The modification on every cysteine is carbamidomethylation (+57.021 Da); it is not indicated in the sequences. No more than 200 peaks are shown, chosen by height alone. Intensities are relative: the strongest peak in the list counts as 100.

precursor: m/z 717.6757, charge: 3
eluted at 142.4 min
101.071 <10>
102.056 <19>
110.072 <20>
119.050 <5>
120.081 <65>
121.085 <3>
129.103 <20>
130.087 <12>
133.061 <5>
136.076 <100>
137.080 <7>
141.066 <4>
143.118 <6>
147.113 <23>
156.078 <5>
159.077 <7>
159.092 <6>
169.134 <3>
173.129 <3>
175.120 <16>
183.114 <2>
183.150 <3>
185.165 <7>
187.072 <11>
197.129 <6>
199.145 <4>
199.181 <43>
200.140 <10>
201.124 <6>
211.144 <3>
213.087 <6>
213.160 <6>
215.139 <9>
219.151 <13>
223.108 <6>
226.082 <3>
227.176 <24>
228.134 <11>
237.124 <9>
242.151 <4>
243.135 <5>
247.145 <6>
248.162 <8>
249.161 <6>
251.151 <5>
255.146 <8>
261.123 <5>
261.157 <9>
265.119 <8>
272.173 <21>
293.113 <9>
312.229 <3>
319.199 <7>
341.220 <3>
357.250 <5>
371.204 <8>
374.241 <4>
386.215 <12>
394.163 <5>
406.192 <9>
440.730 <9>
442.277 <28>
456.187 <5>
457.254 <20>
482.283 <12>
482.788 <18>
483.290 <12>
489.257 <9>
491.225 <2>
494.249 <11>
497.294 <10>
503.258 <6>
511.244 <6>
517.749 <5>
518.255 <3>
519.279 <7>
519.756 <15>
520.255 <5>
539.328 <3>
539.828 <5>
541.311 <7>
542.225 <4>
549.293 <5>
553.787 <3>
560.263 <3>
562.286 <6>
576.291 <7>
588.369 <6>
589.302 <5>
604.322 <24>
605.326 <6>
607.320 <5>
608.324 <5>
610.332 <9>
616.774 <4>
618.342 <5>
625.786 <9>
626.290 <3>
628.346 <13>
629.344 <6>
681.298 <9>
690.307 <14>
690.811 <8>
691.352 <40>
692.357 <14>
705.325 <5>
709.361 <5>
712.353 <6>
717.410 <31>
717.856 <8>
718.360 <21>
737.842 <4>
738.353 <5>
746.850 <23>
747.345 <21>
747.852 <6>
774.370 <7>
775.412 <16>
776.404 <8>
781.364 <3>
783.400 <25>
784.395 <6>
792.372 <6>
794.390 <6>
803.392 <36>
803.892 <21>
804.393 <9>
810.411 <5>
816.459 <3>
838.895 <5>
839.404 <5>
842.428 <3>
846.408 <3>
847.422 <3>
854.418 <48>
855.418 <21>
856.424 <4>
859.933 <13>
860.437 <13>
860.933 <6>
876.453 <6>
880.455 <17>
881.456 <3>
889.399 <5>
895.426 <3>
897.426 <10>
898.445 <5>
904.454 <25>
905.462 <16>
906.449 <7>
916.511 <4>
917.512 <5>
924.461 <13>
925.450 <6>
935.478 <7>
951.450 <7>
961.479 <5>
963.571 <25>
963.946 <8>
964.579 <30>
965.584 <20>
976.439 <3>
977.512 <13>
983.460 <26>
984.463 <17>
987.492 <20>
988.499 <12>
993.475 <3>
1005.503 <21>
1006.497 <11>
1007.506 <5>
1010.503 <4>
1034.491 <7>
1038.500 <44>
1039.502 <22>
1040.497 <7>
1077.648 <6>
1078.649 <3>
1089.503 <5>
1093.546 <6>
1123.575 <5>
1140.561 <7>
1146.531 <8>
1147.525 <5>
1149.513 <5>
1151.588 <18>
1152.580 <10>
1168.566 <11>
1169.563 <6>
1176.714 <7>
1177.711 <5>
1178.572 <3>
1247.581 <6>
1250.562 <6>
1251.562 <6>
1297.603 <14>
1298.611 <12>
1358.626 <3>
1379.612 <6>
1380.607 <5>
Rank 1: RVDGLSFETYEYSFANPR
Probability correct: 99%
Calculated mass: 2150.0069 Da | Precursor error: -0.7 ppm | Explained intensity: 34% | Bonds covered: 14 of 17 | Taxon: Gallus gallus
Marked peaks:
mz,ion
102.056,imm(E)
120.081,imm(F)
121.085,imm(F) M+1
136.076,imm(Y)
137.080,imm(Y) M+1
175.120,y1
255.146,y2-NH3
272.173,y2
371.204,b3
386.215,y3
394.163,int ETY
457.254,y4
494.249,b9-H2O++
503.258,b9++
541.311,b5
604.322,y5
605.326,y5 M+1
610.332,b6-H2O
628.346,b6
629.344,b6 M+1
691.352,y6
692.357,y6 M+1
775.412,b7
854.418,y7
855.418,y7 M+1
856.424,y7 M+2
904.454,b8
905.462,b8 M+1
977.512,a9
983.460,y8
984.463,y8 M+1
987.492,b9-H2O
988.499,b9-H2O M+1
1005.503,b9
1146.531,y9
1147.525,y9 M+1
1168.566,b10
1169.563,b10 M+1
1247.581,y10
1297.603,b11
1298.611,b11 M+1

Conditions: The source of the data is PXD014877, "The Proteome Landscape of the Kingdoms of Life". Recorded for this sample: organism: Gallus gallus; fraction: high-pH fraction 7. Protein cleavage by trypsin. The mass spectrometer used was Q Exactive, with HCD as the fragmentation method.